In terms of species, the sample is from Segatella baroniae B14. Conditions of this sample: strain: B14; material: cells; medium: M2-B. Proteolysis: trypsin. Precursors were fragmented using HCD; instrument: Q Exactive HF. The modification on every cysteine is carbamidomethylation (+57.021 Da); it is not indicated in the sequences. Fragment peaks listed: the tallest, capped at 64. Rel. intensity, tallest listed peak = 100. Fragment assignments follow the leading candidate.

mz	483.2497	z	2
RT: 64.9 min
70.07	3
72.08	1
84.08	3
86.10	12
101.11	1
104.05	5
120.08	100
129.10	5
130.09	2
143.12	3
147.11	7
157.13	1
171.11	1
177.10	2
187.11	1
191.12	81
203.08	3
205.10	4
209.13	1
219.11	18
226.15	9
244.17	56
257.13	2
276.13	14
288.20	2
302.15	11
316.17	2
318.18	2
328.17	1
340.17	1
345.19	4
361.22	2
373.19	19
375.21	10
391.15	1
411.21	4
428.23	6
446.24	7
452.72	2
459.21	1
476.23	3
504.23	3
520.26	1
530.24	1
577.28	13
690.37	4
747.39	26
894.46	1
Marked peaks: 147.11 y1 | 244.17 y2 | 375.21 y3 | 446.24 y4 | 577.28 y5 | 690.37 y6 | 747.39 y7 | 894.46 y8 | 219.11 b2 | 276.13 b3 | 520.26 b5 | 129.10 y1-H2O | 130.09 y1-NH3 | 226.15 y2-H2O | 428.23 y4-H2O | 191.12 a2 | 143.12 int(GL-CO) | 171.11 int(GL) | 177.10 int(FG-CO) | 203.08 int(MA) | 205.10 int(FG) | 302.15 int(GLM) | 316.17 int(LMA) | 318.18 int(FGL) | 373.19 int(GLMA) | 70.07 imm. P | 84.08 imm. K-NH3 | 86.10 imm. L/I | 101.11 imm. K | 104.05 imm. M | 120.08 imm. F
Assignment: AFGLMAMPK
Estimated confidence: 99%
Mods: none; Elemental formula: C44H72N10O10S2; Protein: Putative TonB-dependent outer membrane receptor protein (PBR_1092, D8E003); Location: 509-517; Organism: Segatella baroniae; Stretches of unproven order: none